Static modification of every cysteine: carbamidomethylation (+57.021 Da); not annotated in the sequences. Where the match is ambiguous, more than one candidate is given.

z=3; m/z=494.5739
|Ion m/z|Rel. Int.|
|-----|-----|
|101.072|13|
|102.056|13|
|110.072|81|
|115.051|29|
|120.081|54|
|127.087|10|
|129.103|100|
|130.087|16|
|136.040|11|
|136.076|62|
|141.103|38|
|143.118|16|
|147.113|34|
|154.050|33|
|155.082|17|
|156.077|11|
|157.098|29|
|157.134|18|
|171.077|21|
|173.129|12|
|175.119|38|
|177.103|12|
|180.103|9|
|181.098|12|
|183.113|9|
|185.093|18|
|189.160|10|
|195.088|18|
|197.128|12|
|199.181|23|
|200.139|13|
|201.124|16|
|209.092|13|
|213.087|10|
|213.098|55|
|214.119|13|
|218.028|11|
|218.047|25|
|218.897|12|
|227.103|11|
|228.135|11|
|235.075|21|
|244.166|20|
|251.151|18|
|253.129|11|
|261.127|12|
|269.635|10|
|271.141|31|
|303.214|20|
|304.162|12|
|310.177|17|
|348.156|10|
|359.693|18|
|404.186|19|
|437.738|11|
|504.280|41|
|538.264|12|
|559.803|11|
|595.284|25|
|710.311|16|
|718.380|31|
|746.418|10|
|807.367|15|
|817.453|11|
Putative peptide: SM(+15.99)EPGFAK(+114.04)TVER
Confidence: 90%
Also possible: n/a
Formula: C62H100N18O22S
Monoisotopic mass: 1480.6980 Da
Intensity explained: 17%
Bond coverage: 7 of 11
Protein match: Kelch-like protein 11 (KLHL11, Q9NVR0)
Species: Homo sapiens
Cleavage: one end was not made by the enzyme
Annotated peaks: [(120.081, "F immonium"), (504.280, "y4"), (175.119, "y1"), (171.077, "b2-CH4SO"), (235.075, "b2"), (102.056, "E immonium"), (304.162, "y2"), (817.453, "y6"), (559.803, "y9^2+"), (746.418, "y5")]

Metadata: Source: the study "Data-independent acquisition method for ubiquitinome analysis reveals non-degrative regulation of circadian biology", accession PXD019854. The origin of the sample is Homo sapiens. The sample: strain: U2OS; material: cells; treatment: MG132 (proteasome inhibitor); dose: 10 µM; time: 4 h; medium: DMEM with 10% fetal bovine serum; extract: diGly (K-ε-GG) antibody enrichment; fraction: pool P2. The protease used was trypsin. Fragmentation: HCD; instrument: Q Exactive.